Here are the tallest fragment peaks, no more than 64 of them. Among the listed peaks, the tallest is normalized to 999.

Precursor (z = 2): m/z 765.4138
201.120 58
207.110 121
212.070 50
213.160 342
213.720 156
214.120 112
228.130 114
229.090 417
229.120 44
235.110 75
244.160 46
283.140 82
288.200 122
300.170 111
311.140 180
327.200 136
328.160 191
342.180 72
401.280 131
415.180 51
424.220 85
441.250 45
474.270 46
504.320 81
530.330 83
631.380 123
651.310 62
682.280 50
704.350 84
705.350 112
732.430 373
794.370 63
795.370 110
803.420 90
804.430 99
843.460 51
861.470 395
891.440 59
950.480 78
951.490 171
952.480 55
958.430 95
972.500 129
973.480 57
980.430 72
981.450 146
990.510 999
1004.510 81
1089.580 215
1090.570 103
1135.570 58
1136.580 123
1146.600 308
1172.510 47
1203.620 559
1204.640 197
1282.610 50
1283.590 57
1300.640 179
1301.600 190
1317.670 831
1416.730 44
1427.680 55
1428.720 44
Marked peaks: b2 = 213.160; int. VN = 214.120; int. VE = 229.120; y2 = 288.200; b3 = 327.200; int. VNGG = 328.160; y3 = 401.280; int. GVEE = 415.180; b5-NH3 = 424.220; b5 = 441.250; y4 = 530.330; y5 = 631.380; y6 = 732.430; y7-H2O = 843.460; y7 = 861.470; y8-H2O = 972.500; y8-NH3 = 973.480; y8 = 990.510; y9 = 1089.580; y10 = 1146.600; y11 = 1203.620; y12-NH3 = 1300.640; y12 = 1317.670; y13 = 1416.730
Proposed sequence: IVNGGVEETTELLR
ID confidence: very strong
Mods: none
Mass error: +2.2 ppm
Bond coverage: 12 of 13
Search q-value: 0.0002
Protein match: Aldehyde dehydrogenase family 3 member A2 (Aldh3a2, P30839)
Residues: 162-175
Protein's organism: Rattus norvegicus
Specificity: one end was not made by the enzyme
Stretches of unproven order: L13-R14

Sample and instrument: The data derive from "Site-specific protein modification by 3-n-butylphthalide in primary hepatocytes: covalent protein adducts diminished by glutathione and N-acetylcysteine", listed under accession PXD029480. Organism: Rattus norvegicus. The study compares the hepatotoxicity of 3-n-butylphthalide and its major metabolites in primary human and rat hepatocytes, and maps covalent protein adducts formed by the reactive metabolite 3-OH-NBP. It also tests whether glutathione or N-acetylcysteine reduces these adducts. The single deposited run appears to be a control sample from rat hepatocytes. Protein digestion was performed with trypsin. Acquisition instrument: Q Exactive HF-X.